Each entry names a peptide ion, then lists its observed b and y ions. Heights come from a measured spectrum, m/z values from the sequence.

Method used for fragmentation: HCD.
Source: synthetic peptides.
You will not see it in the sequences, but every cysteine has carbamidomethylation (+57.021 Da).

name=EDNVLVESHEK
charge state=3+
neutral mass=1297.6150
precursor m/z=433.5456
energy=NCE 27
147.113/52 y1
207.111/7 y3(2+)
245.077/22 b2
276.155/27 y2
315.148/9 y5(2+)
359.120/8 b3
364.682/64 y6(2+)
421.224/52 y7(2+)
458.188/12 b4
470.759/6 y8(2+)
500.246/38 y4
629.289/89 y5
728.357/100 y6
841.441/19 y7

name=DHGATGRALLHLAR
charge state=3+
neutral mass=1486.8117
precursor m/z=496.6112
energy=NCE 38
127.050/2 b2(2+)
175.119/29 y1
246.156/5 y2
248.653/4 y4(2+)
253.093/48 b2
310.115/6 b3
348.165/1 b7(2+)
359.240/7 y3
381.152/1 b4
383.683/1 b8(2+)
397.256/1 y7(2+)
440.225/2 b9(2+)
482.199/1 b5
496.299/17 y4
496.767/2 b10(2+)
503.817/4 y9(2+)
554.341/9 y10(2+)
565.297/2 b11(2+)
589.859/17 y11(2+)
609.383/12 y5
618.370/100 y12(2+)
686.900/1 y13(2+)
722.467/5 y6
793.504/8 y7
992.527/2 b10

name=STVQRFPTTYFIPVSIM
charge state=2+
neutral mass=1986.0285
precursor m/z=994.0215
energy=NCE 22
150.058/2 y1
189.087/1 b2
263.142/3 y2
350.174/6 y3
416.214/1 b4
449.243/1 y4
509.769/1 b9(2+)
546.296/100 y5
572.315/4 b5
591.301/5 b10(2+)
659.380/7 y6
664.835/20 b11(2+)
719.383/7 b6
721.377/18 b12(2+)
769.904/6 b13(2+)
806.448/1 y7
816.436/1 b7
819.438/3 b14(2+)
862.954/3 b15(2+)
917.484/2 b8
919.496/1 b16(2+)
969.511/1 y8
1018.532/3 b9
1181.595/7 b10
1268.660/1 y11
1328.663/11 b11
1415.728/3 y12
1441.747/94 b12
1571.829/1 y13
1637.869/4 b14
1724.901/1 b15

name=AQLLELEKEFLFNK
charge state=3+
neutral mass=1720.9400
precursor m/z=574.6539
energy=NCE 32
147.113/14 y1
200.103/100 b2
261.156/37 y2
261.158/37 y4(2+)
313.187/14 b3
334.692/1 y5(2+)
408.224/26 y3
426.271/1 b4
463.261/7 y7(2+)
521.308/12 y4
527.782/4 y8(2+)
527.793/4 b9(2+)
555.314/1 b5
584.324/20 y9(2+)
601.327/1 b10(2+)
648.845/33 y10(2+)
668.377/15 y5
705.387/44 y11(2+)
761.929/68 y12(2+)
797.419/16 y6
825.959/2 y13(2+)
925.514/15 y7
1054.557/17 y8
1054.578/17 b9
1167.641/13 y9
1201.646/1 b10
1296.683/11 y10
1409.767/1 y11

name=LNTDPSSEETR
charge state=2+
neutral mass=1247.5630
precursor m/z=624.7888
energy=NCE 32
175.119/3 y1
228.134/39 b2
276.167/7 y2
329.182/8 b3
403.188/20 y7(2+)
405.209/2 y3
444.209/9 b4
460.701/2 y8(2+)
511.225/1 y9(2+)
534.252/2 y4
621.284/5 y5
708.316/8 y6
805.369/100 y7
920.396/17 y8
1021.443/28 y9
1135.486/4 y10

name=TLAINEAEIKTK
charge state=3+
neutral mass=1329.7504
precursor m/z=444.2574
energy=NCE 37
147.113/47 y1
215.139/100 b2
248.160/48 y2
286.176/21 b3
376.255/58 y3
466.756/12 y8(2+)
489.340/41 y4
618.382/33 y5
689.419/54 y6
818.462/23 y7
932.505/66 y8

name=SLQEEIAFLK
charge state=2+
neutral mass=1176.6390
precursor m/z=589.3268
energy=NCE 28
147.113/24 y1
201.123/84 b2
260.197/31 y2
296.197/1 y5(2+)
329.182/25 b3
360.718/1 y6(2+)
407.265/43 y3
458.225/9 b4
478.302/79 y4
489.269/46 y8(2+)
545.811/8 y9(2+)
587.267/6 b5
591.386/35 y5
700.351/5 b6
720.429/45 y6
771.388/3 b7
849.472/100 y7
918.457/2 b8
977.530/100 y8
1031.541/1 b9
1090.614/1 y9

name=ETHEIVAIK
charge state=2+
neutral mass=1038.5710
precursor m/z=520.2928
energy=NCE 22
147.113/24 y1
231.098/4 b2
260.197/6 y2
331.234/8 y3
368.156/7 b3
390.698/1 b7(2+)
405.248/100 y7(2+)
430.302/6 y4
447.240/1 b8(2+)
455.771/32 y8(2+)
497.199/5 b4
543.386/9 y5
610.283/3 b5
672.429/14 y6
709.352/3 b6
780.389/9 b7
809.488/7 y7
893.473/8 b8

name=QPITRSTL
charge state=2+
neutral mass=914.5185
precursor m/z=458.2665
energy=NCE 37
132.102/26 y1
233.150/6 y2
298.679/4 b5(2+)
320.182/3 y3
342.195/17 b6(2+)
392.719/65 b7(2+)
394.237/3 y7(2+)
476.283/22 y4
577.330/100 y5
690.414/90 y6
787.467/12 y7

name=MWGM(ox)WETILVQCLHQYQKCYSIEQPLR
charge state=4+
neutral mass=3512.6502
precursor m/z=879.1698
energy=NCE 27
175.119/11 y1
318.127/100 b2
375.149/31 b3
385.256/19 y3
513.314/19 y4
522.184/24 b4
583.287/3 y9(2+)
617.305/4 y14(3+)
642.357/25 y5
647.335/12 y10(2+)
708.263/6 b5
711.364/4 y11(2+)
751.030/9 y17(3+)
755.441/11 y6
784.053/13 y18(3+)
792.896/7 y12(2+)
821.747/20 y19(3+)
856.925/12 y13(2+)
859.442/17 y20(3+)
893.124/24 y21(3+)
925.454/16 y14(2+)
936.139/28 y22(3+)
998.165/25 y23(3+)
1005.536/18 y8
1062.012/17 y16(2+)
1066.184/58 y25(3+)
1126.041/27 y17(2+)
1165.567/16 y9
1175.575/30 y18(2+)
1232.117/33 y19(2+)
1288.659/11 y20(2+)
1339.183/16 y21(2+)